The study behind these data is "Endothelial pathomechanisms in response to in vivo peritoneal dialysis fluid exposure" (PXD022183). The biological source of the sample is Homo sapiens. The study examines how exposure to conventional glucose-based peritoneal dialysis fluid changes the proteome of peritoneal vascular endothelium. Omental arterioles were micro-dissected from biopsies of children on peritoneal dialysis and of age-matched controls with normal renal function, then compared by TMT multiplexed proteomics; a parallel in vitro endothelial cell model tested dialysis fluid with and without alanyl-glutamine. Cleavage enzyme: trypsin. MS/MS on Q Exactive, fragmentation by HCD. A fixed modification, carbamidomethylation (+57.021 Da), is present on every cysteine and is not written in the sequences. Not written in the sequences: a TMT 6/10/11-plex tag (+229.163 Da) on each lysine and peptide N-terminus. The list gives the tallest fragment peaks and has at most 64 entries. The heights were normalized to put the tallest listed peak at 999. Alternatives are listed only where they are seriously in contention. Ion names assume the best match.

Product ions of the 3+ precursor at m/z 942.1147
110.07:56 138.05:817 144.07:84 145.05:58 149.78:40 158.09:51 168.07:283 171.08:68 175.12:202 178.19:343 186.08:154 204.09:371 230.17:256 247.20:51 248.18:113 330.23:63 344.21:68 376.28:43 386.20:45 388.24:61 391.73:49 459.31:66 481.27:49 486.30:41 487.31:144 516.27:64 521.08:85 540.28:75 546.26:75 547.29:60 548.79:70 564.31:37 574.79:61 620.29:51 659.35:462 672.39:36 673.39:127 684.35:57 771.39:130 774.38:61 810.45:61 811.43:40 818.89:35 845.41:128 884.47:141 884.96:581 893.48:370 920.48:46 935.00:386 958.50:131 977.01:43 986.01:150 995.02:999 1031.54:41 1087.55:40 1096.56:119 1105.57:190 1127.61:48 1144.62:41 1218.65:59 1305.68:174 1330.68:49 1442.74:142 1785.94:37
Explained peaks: y1 +R at 175.12, y4 +NQE at 546.26, y5 +I at 659.35, y6 +D at 774.38, y7 +A at 845.41, y8 +L at 958.50, y9 +F at 1105.57, y10 +I at 1218.65, y11 +S at 1305.68, y12 +H at 1442.74, b1 +N at 344.21, b2 +H at 481.27, b8 at 1127.61, b8^2 at 564.31, y1-17 at 158.09, y9-18 at 1087.55, b5-18 at 810.45, b5-17 at 811.43, HexNAc fragment oxonium at 138.05, HexNAc fragment oxonium at 144.07, HexNAc-2H2O oxonium at 168.07, HexNAc-H2O oxonium at 186.08, HexNAc oxonium at 204.09, Y0^2 at 893.48, Y1^2 at 995.02, Y2^2 at 1096.56, Y0 at 1785.94, H immonium at 110.07, tag ion at 230.17
Best hit: NHSIFLADINQER plus an N-glycan near 1038 Da; its composition is open
Conf.: highly likely, 90%
Lower-ranked matches: n/a
Neutral mass: 2823.322 Da